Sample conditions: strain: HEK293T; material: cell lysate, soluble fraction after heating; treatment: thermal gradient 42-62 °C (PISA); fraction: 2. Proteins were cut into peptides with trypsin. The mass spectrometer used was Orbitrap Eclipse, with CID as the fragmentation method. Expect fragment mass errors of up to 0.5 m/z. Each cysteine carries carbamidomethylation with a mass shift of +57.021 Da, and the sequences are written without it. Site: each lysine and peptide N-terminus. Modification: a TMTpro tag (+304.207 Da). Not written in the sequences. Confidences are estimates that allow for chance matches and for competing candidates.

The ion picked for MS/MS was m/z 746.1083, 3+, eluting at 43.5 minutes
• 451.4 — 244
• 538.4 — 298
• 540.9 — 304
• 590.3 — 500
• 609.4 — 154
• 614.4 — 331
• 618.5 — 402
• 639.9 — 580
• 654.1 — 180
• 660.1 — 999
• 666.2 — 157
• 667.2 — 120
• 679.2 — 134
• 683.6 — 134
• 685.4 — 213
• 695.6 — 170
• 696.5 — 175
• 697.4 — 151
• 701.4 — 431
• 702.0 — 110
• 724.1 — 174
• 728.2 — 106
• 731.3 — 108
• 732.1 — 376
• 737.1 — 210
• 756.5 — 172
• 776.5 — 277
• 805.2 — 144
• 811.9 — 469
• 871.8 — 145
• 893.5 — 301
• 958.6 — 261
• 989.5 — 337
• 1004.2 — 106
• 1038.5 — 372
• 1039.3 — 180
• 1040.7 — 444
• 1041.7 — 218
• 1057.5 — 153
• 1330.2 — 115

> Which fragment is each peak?
451.4  y(1)
614.4  y(2)
685.4  y(3)
756.5  y(4)
958.6  y(6)
1057.5  y(7)
540.9  b(4)^2
590.3  b(5)^2
639.9  b(6)^2
683.6  b(7)^2
776.5  b(9)^2
811.9  b(10)^2
893.5  b(11)^2
732.1  b(8)-H2O^2

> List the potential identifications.
- KNTQVVSDAAYK | 0.99

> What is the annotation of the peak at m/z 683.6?
That's b(7)^2 at m/z 683.6, in other words the first 7 residues (KNTQVVS), charge 2+.

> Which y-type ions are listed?
y1, y2, y3, y4, y6 and y7.